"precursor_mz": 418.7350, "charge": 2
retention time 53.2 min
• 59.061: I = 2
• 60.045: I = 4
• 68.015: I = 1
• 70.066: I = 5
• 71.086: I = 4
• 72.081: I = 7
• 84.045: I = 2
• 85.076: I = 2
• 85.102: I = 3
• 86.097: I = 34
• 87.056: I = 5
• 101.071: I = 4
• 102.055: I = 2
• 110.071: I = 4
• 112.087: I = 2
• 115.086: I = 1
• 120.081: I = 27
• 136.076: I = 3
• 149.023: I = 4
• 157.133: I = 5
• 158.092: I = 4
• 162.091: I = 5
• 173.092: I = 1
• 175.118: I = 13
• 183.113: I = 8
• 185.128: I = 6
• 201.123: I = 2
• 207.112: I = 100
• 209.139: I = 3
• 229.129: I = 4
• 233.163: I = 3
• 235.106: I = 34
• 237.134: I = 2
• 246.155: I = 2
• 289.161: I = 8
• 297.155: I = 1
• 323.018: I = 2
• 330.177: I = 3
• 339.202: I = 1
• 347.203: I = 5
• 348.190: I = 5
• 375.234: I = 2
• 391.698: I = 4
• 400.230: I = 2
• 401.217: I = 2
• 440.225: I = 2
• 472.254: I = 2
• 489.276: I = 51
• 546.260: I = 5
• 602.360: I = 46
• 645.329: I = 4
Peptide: SFLAATAR
Match confidence: high
Molecular formula: C37H61N11O11
Mass error: +0.3 ppm
Intensity explained: 78%
From protein: Thiamine pyrimidine synthase (CHLRE_07g332450v5, A8IGU4)
Position in protein: 219-226
Protein's organism: Chlamydomonas reinhardtii
Interpreted peaks: [(175.118, "y1"), (246.155, "y2"), (347.203, "y3"), (489.276, "y5"), (602.360, "y6"), (235.106, "b2"), (348.190, "b3"), (158.092, "y1-NH3"), (229.129, "y2-NH3"), (400.230, "y4-H2O"), (330.177, "b3-H2O"), (401.217, "b4-H2O"), (472.254, "b5-H2O"), (60.045, "a1"), (207.112, "a2"), (157.133, "internal LA-CO"), (173.092, "internal AT"), (185.128, "internal LA"), (86.097, "L/I immonium"), (112.087, "R-NH3 immonium"), (120.081, "F immonium")]

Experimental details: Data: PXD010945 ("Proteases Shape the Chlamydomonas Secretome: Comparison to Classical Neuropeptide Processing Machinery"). This one is from Chlamydomonas reinhardtii. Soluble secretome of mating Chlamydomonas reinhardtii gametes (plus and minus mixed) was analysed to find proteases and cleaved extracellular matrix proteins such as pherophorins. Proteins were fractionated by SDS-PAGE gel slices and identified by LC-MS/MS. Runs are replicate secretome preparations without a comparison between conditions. Sample details: material: soluble secretome of mating gametes; extract: SDS-PAGE gel slice, tryptic digest. Digestion was done with trypsin. The experiment used Orbitrap Fusion as its mass spectrometer.